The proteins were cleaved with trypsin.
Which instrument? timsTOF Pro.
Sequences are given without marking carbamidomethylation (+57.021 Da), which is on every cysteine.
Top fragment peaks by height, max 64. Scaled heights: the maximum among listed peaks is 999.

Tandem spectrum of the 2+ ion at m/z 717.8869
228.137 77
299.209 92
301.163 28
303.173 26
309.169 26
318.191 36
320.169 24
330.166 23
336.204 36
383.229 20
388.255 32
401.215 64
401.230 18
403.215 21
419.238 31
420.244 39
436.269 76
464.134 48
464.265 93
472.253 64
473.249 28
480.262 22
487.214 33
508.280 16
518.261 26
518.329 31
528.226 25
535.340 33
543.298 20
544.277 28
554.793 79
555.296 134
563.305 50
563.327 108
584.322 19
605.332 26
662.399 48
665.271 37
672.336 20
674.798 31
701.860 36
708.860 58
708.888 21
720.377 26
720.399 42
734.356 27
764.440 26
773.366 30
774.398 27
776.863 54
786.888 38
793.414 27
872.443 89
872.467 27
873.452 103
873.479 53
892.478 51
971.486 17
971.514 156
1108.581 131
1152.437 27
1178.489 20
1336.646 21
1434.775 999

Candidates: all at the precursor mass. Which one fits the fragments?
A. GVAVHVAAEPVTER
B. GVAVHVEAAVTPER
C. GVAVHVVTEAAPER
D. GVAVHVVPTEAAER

Pick C, GVAVHVVTEAAPER. The counts of b and y ions that match are 8 for A, 8 for B, 14 for C and 9 for D.

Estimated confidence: 0.99
Explained peaks: 1434.775 [precursor], 971.514 [y9], 1108.581 [y10], 563.327 [b6], 464.265 [b5], 872.443 [y8], 554.793 [y10 2+], 228.137 [b3], 436.269 [a5], 401.215 [y3], 472.253 [y4], 892.478 [b9], 662.399 [b7], 336.204 [internal VHV], 535.340 [a6], 773.366 [y7], 330.166 [internal VTE], 708.888 [precursor-H2O 2+], 543.298 [y5], 672.336 [y6]